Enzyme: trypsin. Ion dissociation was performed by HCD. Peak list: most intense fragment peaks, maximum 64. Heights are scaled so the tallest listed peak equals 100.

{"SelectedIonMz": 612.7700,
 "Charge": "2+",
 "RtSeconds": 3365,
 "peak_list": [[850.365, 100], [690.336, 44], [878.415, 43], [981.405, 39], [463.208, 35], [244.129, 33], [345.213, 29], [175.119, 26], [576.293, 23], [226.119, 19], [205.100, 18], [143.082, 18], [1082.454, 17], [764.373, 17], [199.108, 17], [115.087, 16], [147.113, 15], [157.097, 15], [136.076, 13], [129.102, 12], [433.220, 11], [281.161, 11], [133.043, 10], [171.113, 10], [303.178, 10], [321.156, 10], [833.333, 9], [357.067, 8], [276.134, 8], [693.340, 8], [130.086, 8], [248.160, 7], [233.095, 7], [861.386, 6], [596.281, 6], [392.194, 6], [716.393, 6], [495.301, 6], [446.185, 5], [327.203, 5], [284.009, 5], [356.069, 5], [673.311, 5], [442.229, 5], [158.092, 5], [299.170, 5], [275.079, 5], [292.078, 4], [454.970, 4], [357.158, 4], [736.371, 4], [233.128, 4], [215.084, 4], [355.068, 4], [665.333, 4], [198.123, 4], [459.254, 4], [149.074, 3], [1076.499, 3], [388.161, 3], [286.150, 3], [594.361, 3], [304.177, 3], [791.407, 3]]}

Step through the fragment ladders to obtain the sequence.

The 2+ precursor at m/z 612.7700 corresponds to a neutral mass of 1223.525 Da.

Start at 19.018 (water plus a proton) and follow the y series from the C-terminus:
y1 175.119: +156.101 = R
y2 303.178: +128.059 = Q
y3 463.208: +160.030 = C(+57.02)
y4 576.293: +113.085 = L/I
y5 690.336: +114.043 = N
y6 850.365: +160.029 = C(+57.02)
y7 981.405: +131.040 = M
y8 1082.454: +101.049 = T
Gap from the last y ion to MH+: 142.08 = a mass that would fit A + A

b ions read from the N-terminal end; the starting point is a proton (1.007):
b2 143.082: +142.075 = a mass that would fit A + A
b3 244.129: +101.047 = T

That gives [gap 142.075]TMC(+57.02)NLC(+57.02)QR; these steps do not settle the rest. Leu and Ile weigh the same, so both are written L.

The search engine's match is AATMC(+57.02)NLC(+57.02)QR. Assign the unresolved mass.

The gap of 142.075 is AA, calculated 142.074.
Calculated mass 1223.521 Da; observed 1223.525 Da.

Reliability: secure, 99%
Peak identities:
a2 115.087
imm C(cam) 133.043
b2 143.082
y1-NH3 158.092
y1 175.119
internal TM-CO 205.100
internal TM-H2O 215.084
b3-H2O 226.119
internal TM 233.095
b3 244.129
internal C(+57.02)N 275.079
y2-NH3 286.150
internal MC(+57.02) 292.078
y2 303.178
b4-H2O 357.158
y3-NH3 446.185
y3 463.208
y4 576.293
y5-NH3 673.311
y5 690.336
y6-NH3 833.333
y6 850.365
y7 981.405
y8 1082.454